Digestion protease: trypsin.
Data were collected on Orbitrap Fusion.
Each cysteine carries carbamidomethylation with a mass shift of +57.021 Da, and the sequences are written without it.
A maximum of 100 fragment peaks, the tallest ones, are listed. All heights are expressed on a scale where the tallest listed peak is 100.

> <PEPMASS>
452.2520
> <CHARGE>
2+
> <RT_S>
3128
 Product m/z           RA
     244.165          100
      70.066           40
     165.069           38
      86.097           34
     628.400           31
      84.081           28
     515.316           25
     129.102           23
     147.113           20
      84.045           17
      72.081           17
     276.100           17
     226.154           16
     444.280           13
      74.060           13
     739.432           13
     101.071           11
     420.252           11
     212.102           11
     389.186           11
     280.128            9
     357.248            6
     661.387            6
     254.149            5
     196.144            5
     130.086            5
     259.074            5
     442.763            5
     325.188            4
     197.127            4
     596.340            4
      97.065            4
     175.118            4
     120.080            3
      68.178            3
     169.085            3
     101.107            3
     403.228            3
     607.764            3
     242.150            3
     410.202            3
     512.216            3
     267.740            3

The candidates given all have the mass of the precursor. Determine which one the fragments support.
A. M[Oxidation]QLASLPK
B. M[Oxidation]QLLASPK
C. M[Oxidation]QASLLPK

A
Counting the matched b and y ions gives 8 for A, 6 for B and 5 for C.

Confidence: very high
Annotated peaks:
147.113  y1
244.165  y2
357.248  y3
444.280  y4
515.316  y5
628.400  y6
276.100  b2
389.186  b3
129.102  y1-H2O
130.086  y1-NH3
226.154  y2-H2O
739.432  y7-NH3
212.102  b2-CH4SO
259.074  b2-NH3
325.188  b3-CH4SO
596.340  b6-CH4SO
420.252  parent-CH4SO 2+
242.150  internal-QL
70.066  imm(P)
84.045  imm(Q-NH3)
84.081  imm(K-NH3)
86.097  imm(L/I)
101.071  imm(Q)
101.107  imm(K)